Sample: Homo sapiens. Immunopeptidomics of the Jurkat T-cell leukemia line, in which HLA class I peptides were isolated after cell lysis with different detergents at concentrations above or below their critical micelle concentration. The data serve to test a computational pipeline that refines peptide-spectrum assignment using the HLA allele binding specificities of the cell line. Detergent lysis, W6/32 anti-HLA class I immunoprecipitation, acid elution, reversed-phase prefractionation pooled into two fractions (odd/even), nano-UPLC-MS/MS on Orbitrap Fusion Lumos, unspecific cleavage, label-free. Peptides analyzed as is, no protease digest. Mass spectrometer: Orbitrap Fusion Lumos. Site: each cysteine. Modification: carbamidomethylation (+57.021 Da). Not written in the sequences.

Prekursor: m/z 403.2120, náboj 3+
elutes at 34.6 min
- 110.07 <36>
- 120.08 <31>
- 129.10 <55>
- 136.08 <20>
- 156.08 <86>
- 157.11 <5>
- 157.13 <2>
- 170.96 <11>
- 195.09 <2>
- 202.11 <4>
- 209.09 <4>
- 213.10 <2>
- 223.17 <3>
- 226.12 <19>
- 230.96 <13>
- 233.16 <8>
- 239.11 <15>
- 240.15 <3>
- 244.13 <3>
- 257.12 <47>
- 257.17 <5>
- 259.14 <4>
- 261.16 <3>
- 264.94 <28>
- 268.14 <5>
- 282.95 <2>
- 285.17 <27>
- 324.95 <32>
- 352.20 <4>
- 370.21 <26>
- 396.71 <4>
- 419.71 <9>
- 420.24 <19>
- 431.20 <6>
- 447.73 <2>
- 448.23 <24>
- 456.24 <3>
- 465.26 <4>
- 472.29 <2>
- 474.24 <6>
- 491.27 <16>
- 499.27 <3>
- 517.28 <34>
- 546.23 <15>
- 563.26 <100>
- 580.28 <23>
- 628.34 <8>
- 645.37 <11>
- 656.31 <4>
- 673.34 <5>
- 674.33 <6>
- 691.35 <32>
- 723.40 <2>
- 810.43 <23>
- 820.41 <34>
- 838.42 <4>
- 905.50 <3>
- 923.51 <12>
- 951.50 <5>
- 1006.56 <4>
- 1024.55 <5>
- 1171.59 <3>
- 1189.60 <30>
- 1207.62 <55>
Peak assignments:
| m/z | ion |
|---|---|
| 156.08 | y1 +H |
| 257.12 | y2 +T |
| 370.21 | y3 +L |
| 517.28 | y4 +F |
| 259.14 | y4(2+) |
| 645.37 | y5 +K |
| 285.17 | b2 +RQ |
| 448.23 | b3 +Y |
| 563.26 | b4 +D |
| 691.35 | b5 +K |
| 838.42 | b6 +F |
| 419.71 | b6(2+) |
| 951.50 | b7 +L |
| 239.11 | y2-H2O |
| 352.20 | y3-H2O |
| 499.27 | y4-H2O |
| 628.34 | y5-NH3 |
| 268.14 | b2-NH3 |
| 431.20 | b3-NH3 |
| 546.23 | b4-NH3 |
| 673.34 | b5-H2O |
| 674.33 | b5-NH3 |
| 820.41 | b6-H2O |
| 257.17 | a2 |
| 420.24 | a3 |
| 810.43 | a6 |
| 923.51 | a7 |
| 1207.62 | parent |
| 233.16 | internal FL-CO |
| 244.13 | internal DK |
| 261.16 | internal FL |
| 110.07 | immonium H |
| 120.08 | immonium F |
| 136.08 | immonium Y |
Assignment: RQYDKFLTH (prob. 99%)
Mods: none | Calculated monoisotopic mass: 1206.6146 Da | Share of listed intensity explained: 71% | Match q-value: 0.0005 | Protein: F-box only protein 33 (FBXO33, Q7Z6M2) | Residues the ladder does not order: R1-Q2